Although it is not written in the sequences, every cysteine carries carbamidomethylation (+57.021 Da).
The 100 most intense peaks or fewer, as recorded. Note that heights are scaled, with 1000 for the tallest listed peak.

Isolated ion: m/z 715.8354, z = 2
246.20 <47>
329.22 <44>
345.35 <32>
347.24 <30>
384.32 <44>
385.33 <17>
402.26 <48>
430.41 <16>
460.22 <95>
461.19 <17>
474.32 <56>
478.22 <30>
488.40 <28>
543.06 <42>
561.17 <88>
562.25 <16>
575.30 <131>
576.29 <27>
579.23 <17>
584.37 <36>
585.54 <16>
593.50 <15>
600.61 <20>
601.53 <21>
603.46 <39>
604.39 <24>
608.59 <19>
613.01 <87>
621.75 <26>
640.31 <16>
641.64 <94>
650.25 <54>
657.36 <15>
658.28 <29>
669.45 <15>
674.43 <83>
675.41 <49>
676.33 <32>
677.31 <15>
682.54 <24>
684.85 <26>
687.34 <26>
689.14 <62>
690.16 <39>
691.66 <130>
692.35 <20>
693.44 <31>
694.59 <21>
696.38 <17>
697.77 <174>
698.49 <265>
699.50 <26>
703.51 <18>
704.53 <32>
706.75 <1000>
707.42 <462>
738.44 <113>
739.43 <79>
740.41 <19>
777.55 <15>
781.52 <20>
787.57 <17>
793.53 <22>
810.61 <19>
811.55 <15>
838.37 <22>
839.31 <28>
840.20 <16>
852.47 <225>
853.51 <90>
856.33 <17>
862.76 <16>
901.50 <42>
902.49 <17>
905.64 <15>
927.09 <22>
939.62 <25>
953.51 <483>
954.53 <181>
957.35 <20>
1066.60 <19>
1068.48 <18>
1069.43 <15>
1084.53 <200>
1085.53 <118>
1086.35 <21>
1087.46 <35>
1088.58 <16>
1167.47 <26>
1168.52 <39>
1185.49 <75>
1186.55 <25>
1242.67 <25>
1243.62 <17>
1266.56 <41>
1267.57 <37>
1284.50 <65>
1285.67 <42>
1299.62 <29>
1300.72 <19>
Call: MGGTMTNYTEVVK
Estimated confidence: confident
PTMs: none
Chemical formula: C60H99N15O21S2
Bond coverage: 11 of 12
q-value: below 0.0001
Ions assigned:
y(2)	246.20
b(4)-H2O	329.22
y(3)	345.35
b(4)	347.24
b(5)-H2O	460.22
b(5)-H2O iso1	461.19
y(4)	474.32
b(5)	478.22
b(6)-H2O	561.17
b(6)-H2O iso1	562.25
y(5)	575.30
y(5) iso1	576.29
b(6)	579.23
y(11)-H2O^2+	613.01
p-H2O^2+	706.75
y(6)	738.44
b(8)-H2O	838.37
b(8)-NH3	839.31
b(8)-NH3 iso1	840.20
y(7)	852.47
y(7) iso1	853.51
b(8)	856.33
y(8)	953.51
y(8) iso1	954.53
b(9)	957.35
y(9)	1084.53
y(9) iso1	1085.53
y(11)	1242.67
y(11) iso1	1243.62
b(12)-H2O	1266.56
b(12)	1284.50
b(12) iso1	1285.67
y(12)	1299.62
y(12) iso1	1300.72

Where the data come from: Sample species: Magallana gigas. The sample: material: gill mitochondria; extract: phosphoprotein-enriched mitochondrial proteins. The proteins underwent trypsin digestion. Expect fragment mass errors of up to 0.5 m/z.